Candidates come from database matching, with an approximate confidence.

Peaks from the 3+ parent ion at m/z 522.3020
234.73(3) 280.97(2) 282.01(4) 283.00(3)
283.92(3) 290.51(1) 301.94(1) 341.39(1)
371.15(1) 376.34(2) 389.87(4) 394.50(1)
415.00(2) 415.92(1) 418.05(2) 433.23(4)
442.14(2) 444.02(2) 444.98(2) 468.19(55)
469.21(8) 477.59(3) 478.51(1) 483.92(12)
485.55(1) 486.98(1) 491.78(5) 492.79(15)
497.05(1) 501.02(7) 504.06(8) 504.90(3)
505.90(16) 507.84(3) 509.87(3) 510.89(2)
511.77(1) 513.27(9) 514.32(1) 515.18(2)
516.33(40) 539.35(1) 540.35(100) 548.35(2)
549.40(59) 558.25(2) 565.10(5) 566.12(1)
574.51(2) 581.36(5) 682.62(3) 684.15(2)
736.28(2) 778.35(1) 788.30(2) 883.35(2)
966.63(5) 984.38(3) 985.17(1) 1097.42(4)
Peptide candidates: {"[TMT6plex]-YEITFTLPPVR": "probable, 95%"}
PTMs: a TMT 6/10/11-plex tag on the N-terminus
Theoretical neutral mass: 1563.8864 Da
Share of listed intensity explained: 73%
Bond coverage: 4 of 10
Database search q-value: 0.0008
From protein: Adipose-secreted signaling protein (Adissp, Q9D1K7)
Position in protein: 64-74
Order not fixed by the main ion series: Y1-T4, P8-R11
Annotation:
ion	m/z
b7-H2O^2	540.35
b7^2	549.40
y4	468.19
prec-H2O^3	516.33
b6^2	492.79
b6-H2O^2	483.92
y9-H2O^2	513.27
y4 iso1	469.21
y5	581.36
b5-H2O^2	433.23
b7	1097.42
y4^2	234.73
b6	984.38
b5^2	442.14
b4	736.28
b5	883.35

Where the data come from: Organisms in this study: Homo sapiens and Mus musculus. Recorded for this sample: material: hippocampus; tmt channels: Ubqln2 knockout and wild type littermates mixed; method: TMT10-plex SPS-MS3, Orbitrap Fusion; fraction: 1. Enzyme: trypsin. The technique used to fragment the peptides was CID. Expect fragment mass errors of up to 0.5 m/z.